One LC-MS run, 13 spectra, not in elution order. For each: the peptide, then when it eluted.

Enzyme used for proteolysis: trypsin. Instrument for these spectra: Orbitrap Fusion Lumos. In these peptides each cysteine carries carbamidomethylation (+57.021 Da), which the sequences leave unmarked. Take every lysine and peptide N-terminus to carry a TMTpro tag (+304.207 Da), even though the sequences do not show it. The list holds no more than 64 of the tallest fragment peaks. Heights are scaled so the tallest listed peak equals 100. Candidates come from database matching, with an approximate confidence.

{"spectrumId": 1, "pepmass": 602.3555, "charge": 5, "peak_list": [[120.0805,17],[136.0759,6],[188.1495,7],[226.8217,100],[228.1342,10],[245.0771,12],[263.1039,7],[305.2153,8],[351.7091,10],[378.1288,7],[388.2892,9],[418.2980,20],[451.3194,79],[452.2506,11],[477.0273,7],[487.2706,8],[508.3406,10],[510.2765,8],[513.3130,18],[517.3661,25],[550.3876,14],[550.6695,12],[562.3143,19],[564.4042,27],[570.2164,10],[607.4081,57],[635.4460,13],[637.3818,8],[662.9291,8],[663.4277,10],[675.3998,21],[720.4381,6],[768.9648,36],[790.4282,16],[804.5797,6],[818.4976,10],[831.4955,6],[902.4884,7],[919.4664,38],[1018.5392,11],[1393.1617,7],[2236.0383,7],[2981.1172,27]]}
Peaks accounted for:
y_1 +K: 451.3194
y_2 +I: 564.4042
y_3 +A: 635.4460
y_7++: 662.9291
y_8++ +D: 720.4381
y_9++ +P: 768.9648
y_10+++ +L: 550.6695
b_3 +EAG: 562.3143
b_4 +I: 675.3998
b_5 +D: 790.4282
b_6 +E: 919.4664
b_7 +V: 1018.5392
y_5-NH3: 818.4976
internal AGV: 228.1342
internal PDGKAE: 902.4884
cleaved tag: 305.2153
y_7++ isotope: 663.4277
Candidate sequences: {"EAGIDEVIAGVLPDGKAEAIK": "99%"}
Retention time: 85.8 min

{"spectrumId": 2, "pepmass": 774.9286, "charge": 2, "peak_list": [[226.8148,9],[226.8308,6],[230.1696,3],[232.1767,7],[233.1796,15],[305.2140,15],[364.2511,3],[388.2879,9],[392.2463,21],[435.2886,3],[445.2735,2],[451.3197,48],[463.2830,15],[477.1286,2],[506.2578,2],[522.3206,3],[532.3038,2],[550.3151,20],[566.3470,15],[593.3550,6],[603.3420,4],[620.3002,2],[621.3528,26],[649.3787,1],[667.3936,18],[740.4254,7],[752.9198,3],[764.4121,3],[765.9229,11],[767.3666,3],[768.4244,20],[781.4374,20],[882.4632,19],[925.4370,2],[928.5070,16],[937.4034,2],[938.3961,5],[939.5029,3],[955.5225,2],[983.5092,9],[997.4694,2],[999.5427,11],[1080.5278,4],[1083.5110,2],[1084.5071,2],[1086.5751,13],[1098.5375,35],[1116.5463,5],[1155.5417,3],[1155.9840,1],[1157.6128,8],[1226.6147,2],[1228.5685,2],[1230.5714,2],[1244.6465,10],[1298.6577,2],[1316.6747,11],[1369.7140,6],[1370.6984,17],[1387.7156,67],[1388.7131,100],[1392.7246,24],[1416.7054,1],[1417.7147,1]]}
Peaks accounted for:
y_1 +K: 451.3197
y_2 +D: 566.3470
y_3 +T: 667.3936
y_4 +N: 781.4374
y_5 +F: 928.5070
y_6 +A: 999.5427
y_7 +S: 1086.5751
y_8 +A: 1157.6128
b_1 +S: 392.2463
b_2 +A: 463.2830
b_3 +S: 550.3151
b_4 +A: 621.3528
b_5 +F: 768.4244
b_6 +N: 882.4632
b_7 +T: 983.5092
b_8 +D: 1098.5375
y_3-H2O: 649.3787
y_4-NH3: 764.4121
b_2-H2O: 445.2735
b_3-H2O: 532.3038
b_4-H2O: 603.3420
b_8-H2O: 1080.5278
a_1: 364.2511
a_2: 435.2886
a_3: 522.3206
a_4: 593.3550
a_5: 740.4254
a_7: 955.5225
p-H2O++: 765.9229
cleaved tag: 305.2140
Candidate sequences: {"SASAFNTDK": "99%"}
Retention time: 47.7 min

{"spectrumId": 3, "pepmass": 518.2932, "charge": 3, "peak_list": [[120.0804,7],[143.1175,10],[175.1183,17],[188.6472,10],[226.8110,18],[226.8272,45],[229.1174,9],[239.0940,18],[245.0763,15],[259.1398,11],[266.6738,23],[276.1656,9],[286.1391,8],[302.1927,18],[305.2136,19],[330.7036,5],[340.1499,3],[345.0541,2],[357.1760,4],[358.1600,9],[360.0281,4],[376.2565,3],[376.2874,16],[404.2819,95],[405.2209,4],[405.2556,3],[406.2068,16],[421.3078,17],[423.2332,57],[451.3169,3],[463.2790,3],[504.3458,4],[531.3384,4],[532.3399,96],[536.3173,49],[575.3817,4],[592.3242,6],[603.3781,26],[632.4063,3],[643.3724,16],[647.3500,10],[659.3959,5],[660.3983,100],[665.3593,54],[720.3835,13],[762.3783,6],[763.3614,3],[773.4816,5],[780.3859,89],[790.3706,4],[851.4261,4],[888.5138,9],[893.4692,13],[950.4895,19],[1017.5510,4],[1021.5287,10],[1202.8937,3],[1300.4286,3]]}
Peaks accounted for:
y_1 +R: 175.1183
y_2 +T: 276.1656
y_3 +F: 423.2332
y_4 +I: 536.3173
y_5 +E: 665.3593
y_6 +D: 780.3859
y_7 +L: 893.4692
y_8 +G: 950.4895
y_9 +A: 1021.5287
b_1 +V: 404.2819
b_2 +Q: 532.3399
b_3 +A: 603.3781
b_4 +G: 660.3983
b_5 +L: 773.4816
b_6 +D: 888.5138
b_7 +E: 1017.5510
y_2-NH3: 259.1398
y_3-H2O: 405.2209
y_3-NH3: 406.2068
y_5-H2O: 647.3500
y_6-H2O: 762.3783
y_6-NH3: 763.3614
b_4-NH3: 643.3724
a_1: 376.2874
a_2: 504.3458
a_3: 575.3817
a_4: 632.4063
internal LD: 229.1174
internal DE: 245.0763
internal GLD: 286.1391
internal LDE-H2O: 340.1499
internal AGLD: 357.1760
internal LDE: 358.1600
imm. F: 120.0804
cleaved tag: 305.2136
Candidate sequences: {"VQAGLDEIFTR": "99%"}
Retention time: 78.8 min

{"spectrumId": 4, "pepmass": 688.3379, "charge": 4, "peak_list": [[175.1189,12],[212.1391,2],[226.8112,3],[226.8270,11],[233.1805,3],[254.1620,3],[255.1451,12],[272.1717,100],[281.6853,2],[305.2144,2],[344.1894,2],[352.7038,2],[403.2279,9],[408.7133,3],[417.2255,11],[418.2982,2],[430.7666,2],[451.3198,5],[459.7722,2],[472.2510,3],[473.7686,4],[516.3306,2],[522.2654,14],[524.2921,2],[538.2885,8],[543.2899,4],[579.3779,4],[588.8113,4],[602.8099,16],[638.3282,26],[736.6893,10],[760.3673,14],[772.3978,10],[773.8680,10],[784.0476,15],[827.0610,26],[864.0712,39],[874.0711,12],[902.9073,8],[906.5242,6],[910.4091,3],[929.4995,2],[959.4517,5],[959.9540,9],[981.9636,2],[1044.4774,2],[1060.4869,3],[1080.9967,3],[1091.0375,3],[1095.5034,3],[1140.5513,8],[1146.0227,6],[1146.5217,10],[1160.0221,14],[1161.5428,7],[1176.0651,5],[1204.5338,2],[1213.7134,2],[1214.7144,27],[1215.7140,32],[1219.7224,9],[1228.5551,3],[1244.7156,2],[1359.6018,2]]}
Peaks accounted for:
y_1 +R: 175.1189
y_2 +P: 272.1717
y_4 +AE: 472.2510
y_5 +A: 543.2899
y_8 +TGA: 772.3978
y_10++ +RD: 522.2654
y_15++: 773.8680
y_17++ +EE: 902.9073
y_18++ +L: 959.4517
y_20++ +NE: 1080.9967
b_3++ +REN: 352.7038
b_4++ +E: 417.2255
b_5++ +L: 473.7686
b_6++ +E: 538.2885
b_7++ +E: 602.8099
b_8++ +A: 638.3282
b_17+++: 736.6893
b_18+++ +A: 760.3673
b_19+++ +A: 784.0476
b_20+++ +E: 827.0610
y_2-H2O: 254.1620
y_2-NH3: 255.1451
y_12-NH3: 1228.5551
y_13-NH3: 1359.6018
b_3-NH3++: 344.1894
b_4-NH3++: 408.7133
b_5-NH3: 929.4995
cleaved tag: 305.2144
y_18++ isotope: 959.9540
Candidate sequences: {"RENELEEAVMSDRDTGAAAEPR": "99%"}
Retention time: 53.6 min

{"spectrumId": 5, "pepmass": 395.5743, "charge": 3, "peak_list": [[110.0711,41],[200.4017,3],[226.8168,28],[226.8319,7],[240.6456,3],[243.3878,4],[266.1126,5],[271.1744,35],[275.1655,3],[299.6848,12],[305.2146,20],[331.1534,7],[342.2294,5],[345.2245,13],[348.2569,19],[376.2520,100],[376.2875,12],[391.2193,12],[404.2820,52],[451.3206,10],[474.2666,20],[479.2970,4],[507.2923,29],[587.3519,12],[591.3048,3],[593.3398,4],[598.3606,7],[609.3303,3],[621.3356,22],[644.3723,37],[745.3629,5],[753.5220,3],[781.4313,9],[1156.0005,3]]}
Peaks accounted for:
y_3 +GLR: 345.2245
y_4 +E: 474.2666
y_5 +L: 587.3519
y_6 +G: 644.3723
y_7 +H: 781.4313
y_7++: 391.2193
b_1 +V: 404.2820
b_2++ +H: 271.1744
b_3 +G: 598.3606
b_3++: 299.6848
a_1: 376.2875
imm. H: 110.0711
cleaved tag: 305.2146
Candidate sequences: {"VHGLEGLR": "99%"}
Retention time: 48.3 min

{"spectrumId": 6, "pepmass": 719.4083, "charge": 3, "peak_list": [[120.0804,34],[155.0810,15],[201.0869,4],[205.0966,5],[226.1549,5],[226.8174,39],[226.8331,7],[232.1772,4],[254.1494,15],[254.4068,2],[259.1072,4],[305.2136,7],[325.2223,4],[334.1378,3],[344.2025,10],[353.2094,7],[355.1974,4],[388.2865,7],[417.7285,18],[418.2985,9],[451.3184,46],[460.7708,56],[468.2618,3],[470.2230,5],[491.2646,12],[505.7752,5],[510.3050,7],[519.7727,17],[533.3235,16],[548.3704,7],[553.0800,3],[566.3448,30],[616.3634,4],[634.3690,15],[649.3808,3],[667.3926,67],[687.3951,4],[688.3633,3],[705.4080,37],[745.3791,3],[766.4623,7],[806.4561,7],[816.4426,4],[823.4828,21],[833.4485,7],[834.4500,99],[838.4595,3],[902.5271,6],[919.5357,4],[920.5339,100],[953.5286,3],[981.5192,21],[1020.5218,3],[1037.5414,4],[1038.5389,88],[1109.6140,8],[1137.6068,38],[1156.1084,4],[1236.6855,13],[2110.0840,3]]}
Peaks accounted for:
y_1 +K: 451.3184
y_2 +D: 566.3448
y_3 +T: 667.3926
y_4 +V: 766.4623
y_5 +G: 823.4828
y_6 +P: 920.5339
y_6++: 460.7708
y_7++ +V: 510.3050
b_1 +L: 418.2985
b_2 +D: 533.3235
b_3 +T: 634.3690
b_4 +A: 705.4080
b_5 +E: 834.4500
b_6 +F: 981.5192
b_7 +G: 1038.5389
b_8 +V: 1137.6068
b_9 +V: 1236.6855
y_3-H2O: 649.3808
y_5-NH3: 806.4561
y_6-H2O: 902.5271
b_3-H2O: 616.3634
b_4-H2O: 687.3951
b_5-H2O: 816.4426
b_7-H2O: 1020.5218
a_6: 953.5286
a_8: 1109.6140
internal PG: 155.0810
internal AE: 201.0869
internal FG: 205.0966
internal VPG: 254.1494
internal EFG: 334.1378
internal PGVT: 355.1974
internal PGVTD: 470.2230
imm. F: 120.0804
cleaved tag: 305.2136
Candidate sequences: {"LDTAEFGVVPGVTDK": "99%"}
Retention time: 81.2 min

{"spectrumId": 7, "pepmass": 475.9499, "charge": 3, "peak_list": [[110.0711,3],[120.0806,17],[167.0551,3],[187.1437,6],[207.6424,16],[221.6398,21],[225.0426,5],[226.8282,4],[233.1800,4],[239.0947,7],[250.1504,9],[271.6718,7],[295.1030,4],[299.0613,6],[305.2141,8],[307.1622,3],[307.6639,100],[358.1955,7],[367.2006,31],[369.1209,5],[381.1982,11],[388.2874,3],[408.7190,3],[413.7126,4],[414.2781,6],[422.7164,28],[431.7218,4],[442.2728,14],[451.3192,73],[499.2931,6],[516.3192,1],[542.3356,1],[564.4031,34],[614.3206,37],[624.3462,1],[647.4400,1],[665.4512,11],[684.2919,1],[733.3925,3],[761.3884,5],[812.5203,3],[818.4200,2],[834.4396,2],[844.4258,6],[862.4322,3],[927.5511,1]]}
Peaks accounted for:
y_1 +K: 451.3192
y_2 +I: 564.4031
y_3 +T: 665.4512
y_4 +F: 812.5203
y_5 +D: 927.5511
b_1 +H: 442.2728
b_1++: 221.6398
b_2 +G: 499.2931
b_2++: 250.1504
b_3 +D: 614.3206
b_3++: 307.6639
b_4 +F: 761.3884
b_4++: 381.1982
b_5 +T: 862.4322
b_5++: 431.7218
y_3-H2O: 647.4400
b_5-H2O: 844.4258
b_5-H2O++: 422.7164
a_1: 414.2781
a_4: 733.3925
a_5: 834.4396
imm. H: 110.0711
imm. F: 120.0806
cleaved tag: 305.2141
Candidate sequences: {"HGDFTIK": "99%"}
Retention time: 51.5 min

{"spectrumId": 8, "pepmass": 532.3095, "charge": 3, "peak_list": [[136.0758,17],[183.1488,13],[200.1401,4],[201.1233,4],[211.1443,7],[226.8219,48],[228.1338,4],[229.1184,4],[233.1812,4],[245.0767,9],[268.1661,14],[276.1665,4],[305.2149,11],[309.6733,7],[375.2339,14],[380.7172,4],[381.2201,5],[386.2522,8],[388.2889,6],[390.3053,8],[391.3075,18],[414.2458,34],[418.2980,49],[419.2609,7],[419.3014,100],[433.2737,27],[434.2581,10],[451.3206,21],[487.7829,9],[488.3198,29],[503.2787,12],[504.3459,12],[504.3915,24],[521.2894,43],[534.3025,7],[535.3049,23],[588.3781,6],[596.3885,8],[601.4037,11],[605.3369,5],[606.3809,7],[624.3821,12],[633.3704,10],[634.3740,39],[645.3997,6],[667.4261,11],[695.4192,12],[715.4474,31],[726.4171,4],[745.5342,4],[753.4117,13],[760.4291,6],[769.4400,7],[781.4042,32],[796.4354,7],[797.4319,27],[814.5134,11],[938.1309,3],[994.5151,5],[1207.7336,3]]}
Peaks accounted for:
y_2 +TR: 276.1665
y_3 +V: 375.2339
y_4 +I: 488.3198
y_5 +L: 601.4037
y_6 +N: 715.4474
y_7 +V: 814.5134
b_1 +E: 434.2581
b_2 +S: 521.2894
b_4 +PY: 781.4042
b_6 +VN: 994.5151
b_2-H2O: 503.2787
a_4: 753.4117
imm. Y: 136.0758
cleaved tag: 305.2149
Candidate sequences: {"ESPYVNLIVTR": "99%"}
Retention time: 71.5 min

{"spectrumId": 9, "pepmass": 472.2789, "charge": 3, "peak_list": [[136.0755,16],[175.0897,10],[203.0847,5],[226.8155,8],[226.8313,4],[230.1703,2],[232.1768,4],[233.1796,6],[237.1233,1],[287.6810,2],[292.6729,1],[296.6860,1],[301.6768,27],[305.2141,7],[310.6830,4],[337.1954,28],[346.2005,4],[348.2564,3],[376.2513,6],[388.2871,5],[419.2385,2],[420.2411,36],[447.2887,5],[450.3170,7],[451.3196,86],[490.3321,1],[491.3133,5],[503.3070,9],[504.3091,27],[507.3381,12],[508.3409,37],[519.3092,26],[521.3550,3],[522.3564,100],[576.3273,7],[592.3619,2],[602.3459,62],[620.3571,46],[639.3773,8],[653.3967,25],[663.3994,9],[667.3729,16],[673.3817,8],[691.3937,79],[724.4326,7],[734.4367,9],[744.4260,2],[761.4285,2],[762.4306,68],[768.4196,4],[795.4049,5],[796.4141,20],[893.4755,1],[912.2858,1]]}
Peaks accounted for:
y_1 +K: 451.3196
y_2 +A: 522.3564
y_3 +M: 653.3967
y_4 +A: 724.4326
b_1 +D: 420.2411
b_2 +V: 519.3092
b_3 +T: 620.3571
b_4 +A: 691.3937
b_5 +A: 762.4306
b_6 +M: 893.4755
b_3-H2O: 602.3459
b_4-H2O: 673.3817
b_5-H2O: 744.4260
a_2: 491.3133
a_3: 592.3619
a_4: 663.3994
a_5: 734.4367
internal AM-CO: 175.0897
internal AM: 203.0847
cleaved tag: 305.2141
Candidate sequences: {"DVTAAMAK": "99%"}
Retention time: 53.6 min

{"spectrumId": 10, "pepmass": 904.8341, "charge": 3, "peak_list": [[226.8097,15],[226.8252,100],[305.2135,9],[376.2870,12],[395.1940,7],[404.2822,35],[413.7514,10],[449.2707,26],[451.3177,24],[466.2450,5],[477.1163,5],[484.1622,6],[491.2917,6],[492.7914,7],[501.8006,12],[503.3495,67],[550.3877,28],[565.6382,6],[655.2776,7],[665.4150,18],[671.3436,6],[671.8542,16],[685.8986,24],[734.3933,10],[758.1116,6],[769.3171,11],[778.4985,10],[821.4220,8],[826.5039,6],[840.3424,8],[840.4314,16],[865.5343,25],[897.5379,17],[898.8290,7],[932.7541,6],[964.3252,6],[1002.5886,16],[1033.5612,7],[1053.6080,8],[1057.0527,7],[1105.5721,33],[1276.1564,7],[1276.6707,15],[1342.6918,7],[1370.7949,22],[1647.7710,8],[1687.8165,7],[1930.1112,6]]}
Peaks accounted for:
y_1 +K: 451.3177
y_2 +V: 550.3877
y_3 +D: 665.4150
y_4 +L: 778.4985
y_5 +S: 865.5343
y_6 +H: 1002.5886
y_6++: 501.8006
y_10: 1370.7949
y_10++: 685.8986
y_17++: 1057.0527
y_18++ +P: 1105.5721
b_1 +V: 404.2822
b_2 +V: 503.3495
b_5 +PPE: 826.5039
b_6 +A: 897.5379
b_10: 1342.6918
y_6-H2O++: 492.7914
a_1: 376.2870
p-H2O+++: 898.8290
internal PPEA: 395.1940
internal PPEAME: 655.2776
cleaved tag: 305.2135
Candidate sequences: {"VVPPEAMENAPASLHSLDVK": "99%"}
Retention time: 76.2 min

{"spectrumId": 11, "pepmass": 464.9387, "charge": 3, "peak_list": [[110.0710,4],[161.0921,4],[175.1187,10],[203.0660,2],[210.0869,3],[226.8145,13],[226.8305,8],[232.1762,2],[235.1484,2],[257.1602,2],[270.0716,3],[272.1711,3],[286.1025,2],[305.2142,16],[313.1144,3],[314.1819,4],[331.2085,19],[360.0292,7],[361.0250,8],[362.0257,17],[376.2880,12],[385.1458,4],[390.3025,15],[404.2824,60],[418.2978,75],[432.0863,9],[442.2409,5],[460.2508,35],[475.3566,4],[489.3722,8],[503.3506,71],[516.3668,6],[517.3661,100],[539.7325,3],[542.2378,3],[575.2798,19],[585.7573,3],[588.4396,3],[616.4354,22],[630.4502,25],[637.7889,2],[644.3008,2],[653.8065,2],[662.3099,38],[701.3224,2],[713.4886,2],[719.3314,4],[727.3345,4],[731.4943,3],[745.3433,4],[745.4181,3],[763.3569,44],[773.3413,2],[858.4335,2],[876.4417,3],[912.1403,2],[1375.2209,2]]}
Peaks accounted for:
y_1 +R: 175.1187
y_3 +GV: 331.2085
y_4 +E: 460.2508
y_5 +D: 575.2798
y_6 +S: 662.3099
y_7 +T: 763.3569
y_8 +I: 876.4417
b_1 +L: 418.2978
b_2 +V: 517.3661
b_3 +I: 630.4502
b_4 +T: 731.4943
y_2-NH3: 257.1602
y_3-NH3: 314.1819
y_4-H2O: 442.2409
y_6-H2O: 644.3008
y_7-H2O: 745.3433
y_8-H2O: 858.4335
b_4-H2O: 713.4886
a_1: 390.3025
a_2: 489.3722
internal SD: 203.0660
cleaved tag: 305.2142
Candidate sequences: {"LVITSDEGVR": "99%"}
Retention time: 59.5 min

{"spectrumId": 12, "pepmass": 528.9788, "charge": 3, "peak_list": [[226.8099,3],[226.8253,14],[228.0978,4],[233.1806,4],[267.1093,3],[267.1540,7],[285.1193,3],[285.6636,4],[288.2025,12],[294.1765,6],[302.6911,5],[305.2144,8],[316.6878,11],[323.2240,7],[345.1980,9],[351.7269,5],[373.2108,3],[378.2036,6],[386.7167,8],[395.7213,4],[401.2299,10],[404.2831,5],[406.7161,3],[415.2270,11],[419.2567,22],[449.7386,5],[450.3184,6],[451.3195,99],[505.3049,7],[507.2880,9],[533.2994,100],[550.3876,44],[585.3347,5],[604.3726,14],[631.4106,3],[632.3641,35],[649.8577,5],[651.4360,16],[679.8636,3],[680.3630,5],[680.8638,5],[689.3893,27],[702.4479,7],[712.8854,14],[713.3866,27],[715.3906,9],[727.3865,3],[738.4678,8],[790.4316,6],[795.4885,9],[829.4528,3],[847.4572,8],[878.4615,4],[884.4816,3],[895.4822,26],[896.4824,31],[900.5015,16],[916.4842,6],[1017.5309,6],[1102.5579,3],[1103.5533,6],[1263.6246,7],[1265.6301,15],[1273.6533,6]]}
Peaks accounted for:
y_1 +K: 451.3195
y_2 +V: 550.3876
y_3 +T: 651.4360
y_4 +S: 738.4678
y_5 +G: 795.4885
b_1 +N: 419.2567
b_2 +N: 533.2994
b_3 +V: 632.3641
b_4 +G: 689.3893
b_5 +T: 790.4316
b_6 +G: 847.4572
b_6-H2O: 829.4528
b_7-H2O: 916.4842
b_8-H2O: 1017.5309
a_2: 505.3049
a_3: 604.3726
cleaved tag: 305.2144
Candidate sequences: {"NNVGTGSTVK": "99%"}
Retention time: 39.8 min

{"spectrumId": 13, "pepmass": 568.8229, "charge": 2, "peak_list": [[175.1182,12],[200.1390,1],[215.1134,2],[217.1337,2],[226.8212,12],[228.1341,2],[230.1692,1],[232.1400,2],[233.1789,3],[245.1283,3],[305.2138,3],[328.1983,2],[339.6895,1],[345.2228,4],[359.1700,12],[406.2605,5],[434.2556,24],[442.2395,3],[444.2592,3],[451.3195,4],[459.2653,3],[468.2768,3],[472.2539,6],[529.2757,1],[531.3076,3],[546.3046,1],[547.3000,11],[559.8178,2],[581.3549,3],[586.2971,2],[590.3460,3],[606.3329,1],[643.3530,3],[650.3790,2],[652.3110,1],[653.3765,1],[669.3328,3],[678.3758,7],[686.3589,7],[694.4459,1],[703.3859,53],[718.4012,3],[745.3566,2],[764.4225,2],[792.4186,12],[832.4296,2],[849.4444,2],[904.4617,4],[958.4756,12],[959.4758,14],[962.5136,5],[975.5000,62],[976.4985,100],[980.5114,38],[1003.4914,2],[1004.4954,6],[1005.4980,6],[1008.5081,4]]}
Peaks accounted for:
y_1 +R: 175.1182
y_2 +G: 232.1400
y_3 +L: 345.2228
y_4 +N: 459.2653
y_5 +F: 606.3329
y_6 +P: 703.3859
b_1 +E: 434.2556
b_2 +P: 531.3076
b_3 +F: 678.3758
b_4 +N: 792.4186
b_6 +LG: 962.5136
y_2-NH3: 215.1134
y_3-NH3: 328.1983
y_4-NH3: 442.2395
y_6-NH3: 686.3589
a_1: 406.2605
a_3: 650.3790
a_4: 764.4225
p-H2O++: 559.8178
internal PFN: 359.1700
internal PFNL: 472.2539
internal PFNLG: 529.2757
cleaved tag: 305.2138
Candidate sequences: {"EPFNLGR": "99%"}
Retention time: 58.2 min